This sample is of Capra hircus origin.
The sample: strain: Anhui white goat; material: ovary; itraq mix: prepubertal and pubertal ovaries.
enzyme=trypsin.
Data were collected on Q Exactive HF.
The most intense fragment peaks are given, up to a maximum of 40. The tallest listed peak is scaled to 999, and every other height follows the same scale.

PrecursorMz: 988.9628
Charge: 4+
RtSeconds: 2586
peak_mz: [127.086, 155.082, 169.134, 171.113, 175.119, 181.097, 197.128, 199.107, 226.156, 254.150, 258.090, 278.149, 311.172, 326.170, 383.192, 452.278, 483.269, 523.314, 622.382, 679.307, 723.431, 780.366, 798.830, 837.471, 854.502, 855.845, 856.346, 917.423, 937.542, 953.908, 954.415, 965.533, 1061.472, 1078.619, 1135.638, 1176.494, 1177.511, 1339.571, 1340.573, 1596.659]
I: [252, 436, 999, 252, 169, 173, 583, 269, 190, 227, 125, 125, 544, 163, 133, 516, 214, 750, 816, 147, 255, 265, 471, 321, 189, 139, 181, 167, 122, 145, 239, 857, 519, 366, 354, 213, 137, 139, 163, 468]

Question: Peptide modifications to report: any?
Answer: Yes, it bears an iTRAQ 8-plex tag on the N-terminus, carbamidomethylation on C22 and carbamidomethylation on C29.

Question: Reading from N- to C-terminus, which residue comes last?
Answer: Arginine, i.e. R.

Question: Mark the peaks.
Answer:
- y1, 175.119
- y6, 679.307
- y7, 780.366
- y8, 917.423
- y10, 1061.472
- y11, 1176.494
- y12, 1339.571
- y14, 1596.659
- y14^2+, 798.830
- y15^2+, 855.845
- y17^2+, 953.908
- b1, 452.278
- b2, 523.314
- b3, 622.382
- b4, 723.431
- b5, 837.471
- b6, 965.533
- b7, 1078.619
- b8, 1135.638
- a6, 937.542
- internal GP-CO, 127.086
- internal GP, 155.082
- internal PV-CO, 169.134
- internal AV, 171.113
- internal PT-H2O, 181.097
- internal PV, 197.128
- internal PT, 199.107
- internal GPV, 254.150
- internal PC(+57.02), 258.090
- internal PVN, 311.172
- internal PVE, 326.170
- internal GPVE, 383.192
- y15^2+ isotope, 856.346
- y17^2+ isotope, 954.415
- y12 isotope, 1340.573

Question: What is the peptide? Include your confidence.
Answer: (+304.21)-FAVTNQIGPVEGDSEPTPVNPC(+57.02)YDGSHTC(+57.02)ATTAR (almost certain, 99%)

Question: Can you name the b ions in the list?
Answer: b1, b2, b3, b4, b5, b6, b7 and b8.